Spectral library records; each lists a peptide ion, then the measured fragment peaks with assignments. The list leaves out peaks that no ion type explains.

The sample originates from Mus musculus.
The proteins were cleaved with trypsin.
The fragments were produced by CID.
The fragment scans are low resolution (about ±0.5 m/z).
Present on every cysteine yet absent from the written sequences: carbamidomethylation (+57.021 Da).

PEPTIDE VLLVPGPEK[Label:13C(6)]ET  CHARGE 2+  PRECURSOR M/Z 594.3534
185.22	41	a2
213.22	89	b2
326.26	334	b3
383.28	24	y3
397.33	194	a4
425.32	371	b4
426.35	53	b4 iso1
535.03	112	b10 2+
585.34	95	precursor-H2O 2+
609.26	21	y5
745.41	57	y7-H2O
763.40	999	y7
764.39	314	y7 iso1
805.52	17	b8
862.50	81	y8
863.45	24	y8 iso1
939.65	23	b9
975.58	80	y9
976.51	37	y9 iso1
1068.65	38	b10
1069.61	24	b10 iso1
Estimated confidence: secure, 99%